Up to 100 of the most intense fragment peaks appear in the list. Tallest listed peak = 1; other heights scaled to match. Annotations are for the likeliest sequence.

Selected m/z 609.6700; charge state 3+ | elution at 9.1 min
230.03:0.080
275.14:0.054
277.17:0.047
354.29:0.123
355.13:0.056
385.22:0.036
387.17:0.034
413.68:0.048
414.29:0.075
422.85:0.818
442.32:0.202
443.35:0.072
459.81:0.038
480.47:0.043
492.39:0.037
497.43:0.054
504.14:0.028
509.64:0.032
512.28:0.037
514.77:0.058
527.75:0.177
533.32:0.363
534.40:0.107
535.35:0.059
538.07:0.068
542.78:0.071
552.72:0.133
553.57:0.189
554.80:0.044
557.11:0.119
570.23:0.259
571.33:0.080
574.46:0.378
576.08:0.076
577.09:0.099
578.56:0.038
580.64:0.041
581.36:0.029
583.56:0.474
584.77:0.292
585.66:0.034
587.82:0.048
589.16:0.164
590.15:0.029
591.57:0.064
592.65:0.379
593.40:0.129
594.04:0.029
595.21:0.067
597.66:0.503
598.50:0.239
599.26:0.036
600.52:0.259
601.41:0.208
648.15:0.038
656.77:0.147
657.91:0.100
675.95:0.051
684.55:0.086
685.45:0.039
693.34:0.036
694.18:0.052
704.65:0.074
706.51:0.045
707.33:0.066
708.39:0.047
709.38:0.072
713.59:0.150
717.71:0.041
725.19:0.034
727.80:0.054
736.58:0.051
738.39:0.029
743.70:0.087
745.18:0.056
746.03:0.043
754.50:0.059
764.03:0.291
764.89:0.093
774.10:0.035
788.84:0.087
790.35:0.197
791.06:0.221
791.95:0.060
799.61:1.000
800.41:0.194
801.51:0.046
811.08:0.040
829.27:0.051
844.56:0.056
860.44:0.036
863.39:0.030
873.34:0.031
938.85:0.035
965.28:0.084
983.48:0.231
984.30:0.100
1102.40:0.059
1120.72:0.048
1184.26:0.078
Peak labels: y4 442.32; y5 +Q 570.23; y6 +H 707.33; y6++ 354.29; y7++ +H 422.85; y10++ +PKD 592.65; y11++ +K 656.77; y12++ +L 713.59; y13++ +T 764.03; y14++ +A 799.61; y14+++ 533.32; y15++ +Q 863.39; b2 +TQ 230.03; b9 983.48; b12++ +HHQ 693.34; b12-H2O++ 684.55; y4 isotope 443.35; y5 isotope 571.33; b9 isotope 984.30
Proposed sequence: TQATLKPKDHHQPLGR (almost certain, 99%)
Mass error: -1.6 ppm
Bonds covered: 10 of 15
Taxon: Homo sapiens
Measured neutral mass: 1825.988 Da

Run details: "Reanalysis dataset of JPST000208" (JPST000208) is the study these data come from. Organism(s): Homo sapiens. Experimental condition: material: cultured cells; health: colorectal cancer; mixed cell lines: SW480 (non-metastatic) and SW620 (metastatic). The protein sample was treated with trypsin for digestion. Instrument for these spectra: LTQ Orbitrap Velos. Fragment tolerance: 0.5 m/z.